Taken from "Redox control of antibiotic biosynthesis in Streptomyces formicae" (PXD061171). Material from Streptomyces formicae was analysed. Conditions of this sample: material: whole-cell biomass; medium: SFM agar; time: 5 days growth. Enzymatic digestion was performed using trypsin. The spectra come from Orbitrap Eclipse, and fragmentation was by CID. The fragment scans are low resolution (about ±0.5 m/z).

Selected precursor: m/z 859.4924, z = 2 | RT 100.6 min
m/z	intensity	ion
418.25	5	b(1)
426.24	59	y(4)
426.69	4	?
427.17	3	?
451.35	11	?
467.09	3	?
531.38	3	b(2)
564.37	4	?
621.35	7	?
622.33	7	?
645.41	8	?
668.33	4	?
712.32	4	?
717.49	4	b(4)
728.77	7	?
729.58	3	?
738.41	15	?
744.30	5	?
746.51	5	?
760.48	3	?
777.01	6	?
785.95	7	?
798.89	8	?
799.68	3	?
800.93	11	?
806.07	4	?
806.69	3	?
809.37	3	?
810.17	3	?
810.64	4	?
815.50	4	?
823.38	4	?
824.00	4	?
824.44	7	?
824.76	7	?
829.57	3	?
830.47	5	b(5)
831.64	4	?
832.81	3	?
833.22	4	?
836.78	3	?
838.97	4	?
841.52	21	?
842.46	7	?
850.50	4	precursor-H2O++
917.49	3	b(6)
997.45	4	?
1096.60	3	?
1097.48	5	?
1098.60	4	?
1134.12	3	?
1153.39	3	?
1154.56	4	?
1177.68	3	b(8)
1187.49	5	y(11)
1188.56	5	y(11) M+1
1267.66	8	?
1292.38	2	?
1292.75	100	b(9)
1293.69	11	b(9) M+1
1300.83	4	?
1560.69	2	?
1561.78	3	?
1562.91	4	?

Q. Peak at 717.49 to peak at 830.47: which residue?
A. The peaks are 112.98 apart, matching leucine or isoleucine (L/I) with residue mass 113.08.

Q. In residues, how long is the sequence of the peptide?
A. 13 residues long.

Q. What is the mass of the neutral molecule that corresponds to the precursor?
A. 1716.970 Da = 2 × (m/z − 1.00728).

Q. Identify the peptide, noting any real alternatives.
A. (+304.21)-LIGELSLFDPGPR
Confidence in the match: firm, 98%
Alternatives: nothing close

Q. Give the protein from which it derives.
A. Crp/Fnr family transcriptional regulator (J4032_02180, A0ABY3WD41), residues 77 to 89; number of other genes with the same peptide: 1.